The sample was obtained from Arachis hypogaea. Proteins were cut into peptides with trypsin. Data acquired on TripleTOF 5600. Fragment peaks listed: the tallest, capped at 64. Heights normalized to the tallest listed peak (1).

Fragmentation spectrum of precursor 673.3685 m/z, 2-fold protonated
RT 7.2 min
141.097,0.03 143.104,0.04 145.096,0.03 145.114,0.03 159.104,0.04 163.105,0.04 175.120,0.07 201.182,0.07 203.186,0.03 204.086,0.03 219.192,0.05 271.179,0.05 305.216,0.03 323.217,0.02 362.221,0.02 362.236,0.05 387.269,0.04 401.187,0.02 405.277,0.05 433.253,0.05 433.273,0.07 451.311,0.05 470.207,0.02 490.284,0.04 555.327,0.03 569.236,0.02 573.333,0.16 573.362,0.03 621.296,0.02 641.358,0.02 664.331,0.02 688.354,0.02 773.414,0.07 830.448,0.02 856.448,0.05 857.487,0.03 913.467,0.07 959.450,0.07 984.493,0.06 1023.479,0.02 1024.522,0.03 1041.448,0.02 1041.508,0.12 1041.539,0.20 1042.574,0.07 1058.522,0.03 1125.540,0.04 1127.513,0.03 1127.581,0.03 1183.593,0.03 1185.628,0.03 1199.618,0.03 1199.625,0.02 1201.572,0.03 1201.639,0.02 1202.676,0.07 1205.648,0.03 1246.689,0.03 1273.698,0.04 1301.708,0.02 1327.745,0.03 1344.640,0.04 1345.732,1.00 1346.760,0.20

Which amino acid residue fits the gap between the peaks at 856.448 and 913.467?
The residue mass of glycine (G) is 57.021, which matches the gap of 57.019.

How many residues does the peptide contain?
It contains 11 residues.

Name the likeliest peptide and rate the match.
[iTRAQ8plex]-GAGPADGEVIR
Conf.: 99%

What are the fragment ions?
175.120 = y1 | 271.179 = y2-NH3 | 362.236 = b1 | 387.269 = y3 | 405.277 = a2 | 433.273 = b2 | 490.284 = b3 | 555.327 = y5-H2O | 573.333 = y5 | 688.354 = y6 | 773.414 = b6 | 856.448 = y8 | 913.467 = y9 | 959.450 = b8 | 984.493 = y10 | 1058.522 = b9 | 1345.732 = parent

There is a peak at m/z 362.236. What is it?
The signal at m/z 362.236 is annotated b1: the first residue (G), charge 1+.

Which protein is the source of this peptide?
CBM20 domain-containing protein (Ahy_B09g099418, A0A444XTP1), residues 1152 to 1162; the same sequence is also encoded elsewhere (other genes: 1).

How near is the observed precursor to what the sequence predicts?
Against the calculated m/z of 673.3725, the error is -5.9 ppm.

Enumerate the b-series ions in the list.
b1, b2, b3, b6, b8 and b9.